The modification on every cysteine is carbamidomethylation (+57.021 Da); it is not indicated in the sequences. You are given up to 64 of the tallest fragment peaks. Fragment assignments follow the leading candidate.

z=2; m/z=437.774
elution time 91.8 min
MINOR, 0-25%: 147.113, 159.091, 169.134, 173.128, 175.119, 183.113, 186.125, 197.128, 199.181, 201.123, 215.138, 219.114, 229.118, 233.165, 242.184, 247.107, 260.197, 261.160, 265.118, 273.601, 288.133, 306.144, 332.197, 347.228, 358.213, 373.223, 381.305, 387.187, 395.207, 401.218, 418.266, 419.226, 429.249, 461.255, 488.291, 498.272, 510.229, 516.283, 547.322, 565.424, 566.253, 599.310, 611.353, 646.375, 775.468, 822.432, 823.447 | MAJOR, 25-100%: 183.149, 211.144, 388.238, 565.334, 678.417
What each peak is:
y1: 147.113
y2: 260.197
y3: 347.228
y4: 418.266
y5: 565.334
y6: 678.417
y7: 775.468
y7++: 388.238
b2: 197.128
y2-H2O: 242.184
y4-NH3++: 201.123
y5-H2O: 547.322
a2: 169.134
int PI-CO: 183.149
int PI: 211.144
int FA: 219.114
int IF-CO: 233.165
int IF: 261.160
int FAS-H2O: 288.133
int FAS: 306.144
int IFA: 332.197
int PIF: 358.213
int IFAS: 419.226
int PIFA: 429.249
int PIFAS: 516.283
Candidates: {"VPIFASIK": "very high"}
Mods: none; Chemical formula: C43H71N9O10; Calculated monoisotopic mass: 873.5324 Da; Backbone bonds with an ion: 7 of 7; Source protein: Chemotaxis protein (B9G79_06200, A0A1Z3N6W1); Species: Bdellovibrio bacteriovorus; Observed mass: 873.533 Da

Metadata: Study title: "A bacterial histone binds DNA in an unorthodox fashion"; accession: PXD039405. Conditions of this sample: organism: Bdellovibrio bacteriovorus; material: cells; extract: whole cell extract; method: Q Exactive, HCD, 120 min gradient. Proteins were cut into peptides with trypsin. Ion dissociation was performed by HCD.